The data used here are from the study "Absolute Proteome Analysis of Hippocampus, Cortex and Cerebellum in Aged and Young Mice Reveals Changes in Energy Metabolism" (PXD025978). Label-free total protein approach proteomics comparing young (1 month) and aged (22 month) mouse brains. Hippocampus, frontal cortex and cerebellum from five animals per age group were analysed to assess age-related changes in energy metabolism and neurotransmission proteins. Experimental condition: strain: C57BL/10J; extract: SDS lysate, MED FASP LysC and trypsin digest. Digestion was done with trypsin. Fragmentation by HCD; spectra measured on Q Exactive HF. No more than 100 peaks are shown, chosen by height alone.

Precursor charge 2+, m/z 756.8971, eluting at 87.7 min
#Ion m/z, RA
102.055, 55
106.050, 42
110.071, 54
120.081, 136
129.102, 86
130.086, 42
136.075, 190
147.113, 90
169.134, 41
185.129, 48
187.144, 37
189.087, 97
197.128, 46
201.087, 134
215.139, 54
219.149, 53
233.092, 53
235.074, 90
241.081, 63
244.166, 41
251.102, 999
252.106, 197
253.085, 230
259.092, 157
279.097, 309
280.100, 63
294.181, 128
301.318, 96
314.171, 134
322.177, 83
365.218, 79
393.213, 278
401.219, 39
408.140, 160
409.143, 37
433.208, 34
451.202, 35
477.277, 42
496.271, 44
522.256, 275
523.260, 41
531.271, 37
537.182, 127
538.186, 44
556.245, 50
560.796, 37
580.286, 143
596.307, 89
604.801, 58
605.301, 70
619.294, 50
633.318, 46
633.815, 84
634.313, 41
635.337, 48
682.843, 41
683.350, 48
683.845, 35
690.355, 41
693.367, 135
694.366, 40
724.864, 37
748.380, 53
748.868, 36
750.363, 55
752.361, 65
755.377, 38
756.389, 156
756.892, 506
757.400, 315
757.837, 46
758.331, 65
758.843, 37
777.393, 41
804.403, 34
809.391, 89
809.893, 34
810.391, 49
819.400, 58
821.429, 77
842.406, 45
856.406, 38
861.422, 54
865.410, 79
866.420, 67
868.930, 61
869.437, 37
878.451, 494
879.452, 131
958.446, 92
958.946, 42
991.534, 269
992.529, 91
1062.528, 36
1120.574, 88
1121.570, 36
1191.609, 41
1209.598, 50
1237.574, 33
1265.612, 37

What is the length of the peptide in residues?
Residues: 14.

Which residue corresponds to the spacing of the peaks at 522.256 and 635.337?
Observed 113.081, residue mass 113.084, matched to leucine or isoleucine (L/I).

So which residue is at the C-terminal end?
Lysine [K].

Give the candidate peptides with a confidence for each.
[Gln->pyro-Glu]-QPIAEIGQICSSRK - near certain

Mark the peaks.
147.113 is y1; 477.277 is y4; 580.286 is y5; 693.367 is y6; 821.429 is y7; 878.451 is y8; 991.534 is y9; 496.271 is y9++; 1120.574 is y10; 560.796 is y10++; 1191.609 is y11; 596.307 is y11++; 322.177 is b3; 393.213 is b4; 522.256 is b5; 635.337 is b6; 129.102 is y1-H2O; 130.086 is y1-NH3; 804.403 is y7-NH3; 861.422 is y8-NH3; 294.181 is a3; 365.218 is a4; 748.380 is parent-NH3++; 756.892 is parent++; 314.171 is int IAE; 102.055 is imm. E; 523.260 is b5 iso1; 694.366 is y6 iso1; 757.400 is parent++ iso1; 879.452 is y8 iso1; 992.529 is y9 iso1; 1121.570 is y10 iso1
Likely co-fragmented peptide: DYEEIGPSICRHNPVFGVM[Oxidation]S (3+), giving 106.050 is y1; 253.085 is y2; 279.097 is b2; 408.140 is b3; 537.182 is b4; 556.245 is y5; 752.361 is y7